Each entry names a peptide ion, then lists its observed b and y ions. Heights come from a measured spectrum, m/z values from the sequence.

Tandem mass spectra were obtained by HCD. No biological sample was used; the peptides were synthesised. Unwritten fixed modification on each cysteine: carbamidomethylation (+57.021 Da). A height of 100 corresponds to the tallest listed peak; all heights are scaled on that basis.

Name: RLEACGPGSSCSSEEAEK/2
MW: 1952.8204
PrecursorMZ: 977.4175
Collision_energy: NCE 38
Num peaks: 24
147.113 100 y1
270.192 21 b2
276.155 66 y2
347.193 100 y3
399.235 58 b3
464.719 13 b9^2
470.272 39 b4
476.235 48 y4
588.250 7 b11^2
605.278 13 y5
630.303 81 b5
687.324 92 b6
692.310 8 y6
779.342 18 y7
784.377 9 b7
841.398 48 b8
928.431 51 b9
1015.463 56 b10
1175.493 31 b11
1262.525 22 b12
1267.511 9 y12
1349.557 23 b13
1478.600 29 b14
1607.642 36 b15

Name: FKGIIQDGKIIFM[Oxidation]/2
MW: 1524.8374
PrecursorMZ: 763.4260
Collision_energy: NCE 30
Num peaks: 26
166.053 39 y1
276.171 46 b2
313.122 100 y2
333.192 17 b3
426.206 13 y3
446.276 25 b4
494.285 2 b9^2
539.290 6 y4
550.827 15 b10^2
559.360 20 b5
607.369 11 b11^2
680.903 18 b12^2
687.419 8 b6
689.892 13 y12^2
724.406 19 y6
802.446 19 b7
839.433 17 y7
859.467 5 b8
967.492 22 y8
987.562 12 b9
1080.576 36 y9
1100.646 16 b10
1193.660 5 y10
1213.730 32 b11
1250.681 30 y11
1360.799 5 b12

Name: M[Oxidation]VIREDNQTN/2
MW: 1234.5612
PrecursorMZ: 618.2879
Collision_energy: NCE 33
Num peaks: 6
247.111 34 b2
360.195 27 b3
495.236 2 y8^2
876.381 90 y7
989.465 100 y8
1088.533 8 y9

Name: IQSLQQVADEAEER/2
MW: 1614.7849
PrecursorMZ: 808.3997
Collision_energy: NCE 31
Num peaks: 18
175.119 29 y1
242.150 91 b2
304.162 21 y2
329.182 59 b3
433.204 6 y3
442.266 6 b4
504.241 15 y4
570.325 6 b5
633.284 38 y5
698.383 6 b6
748.311 32 y6
819.348 100 y7
918.416 65 y8
1046.475 76 y9
1112.558 6 b10
1174.533 65 y10
1287.618 24 y11
1374.650 71 y12

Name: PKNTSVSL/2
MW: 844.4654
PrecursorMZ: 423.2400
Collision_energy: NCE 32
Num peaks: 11
132.102 62 y1
219.134 100 y2
226.155 18 b2
264.642 2 b5^2
340.198 7 b3
357.693 4 b7^2
441.246 4 b4
528.278 16 b5
627.346 19 b6
714.378 9 b7
748.420 5 y7

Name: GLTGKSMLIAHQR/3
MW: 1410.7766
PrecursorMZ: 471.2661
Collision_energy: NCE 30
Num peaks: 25
171.113 24 b2
175.119 27 y1
220.622 19 y3^2
256.140 20 y4^2
272.160 6 b3
303.178 23 y2
312.682 11 y5^2
338.178 4 b7^2
369.224 3 y6^2
440.236 51 y3
457.277 6 b5
478.261 13 y8^2
511.274 100 y4
542.308 13 y9^2
544.309 5 b6
570.819 26 y10^2
621.343 52 y11^2
624.358 50 y5
675.349 20 b7
737.442 20 y6
788.433 28 b8
868.482 10 y7
901.518 4 b9
955.514 19 y8
972.555 2 b10

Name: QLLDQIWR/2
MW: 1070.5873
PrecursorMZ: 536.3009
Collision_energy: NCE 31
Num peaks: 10
175.119 21 y1
242.150 16 b2
355.234 5 b3
361.198 41 y2
470.261 5 b4
474.282 30 y3
602.341 54 y4
717.368 100 y5
830.452 94 y6
943.536 10 y7

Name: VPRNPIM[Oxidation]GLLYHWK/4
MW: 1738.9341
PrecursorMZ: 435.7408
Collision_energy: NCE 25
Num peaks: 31
147.113 8 y1
197.128 3 b2
234.140 3 b4^2
235.629 3 y3^2
282.666 18 b5^2
317.161 4 y4^2
333.192 25 y2
339.208 5 b6^2
355.185 4 y8^3
373.703 8 y5^2
412.726 3 b7^2
425.230 8 y10^3
430.245 5 y6^2
441.237 3 b8^2
458.756 12 y7^2
467.272 73 b4
470.251 18 y3
497.779 2 b9^2
515.278 5 y12^3
532.273 88 y8^2
547.629 100 y13^3
564.325 3 b5
588.815 3 y9^2
633.314 38 y4
637.342 2 y10^2
677.409 3 b6
746.398 45 y5
772.414 3 y12^2
859.482 7 y6
916.504 26 y7
1063.539 15 y8

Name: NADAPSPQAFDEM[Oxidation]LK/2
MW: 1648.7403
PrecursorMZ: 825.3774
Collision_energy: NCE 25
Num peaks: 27
147.113 3 y1
186.087 40 b2
260.197 2 y2
301.114 38 b3
372.151 46 b4
407.232 2 y3
469.204 3 b5
536.275 6 y4
547.763 28 y9^2
556.236 5 b6
591.279 3 y10^2
639.805 55 y11^2
651.302 8 y5
675.324 24 y12^2
732.837 4 y13^2
768.356 2 y14^2
781.348 2 b8
798.370 8 y6
852.385 2 b9
869.407 10 y7
997.466 2 y8
999.453 1 b10
1094.519 39 y9
1181.551 11 y10
1278.604 100 y11
1349.641 10 y12
1464.667 7 y13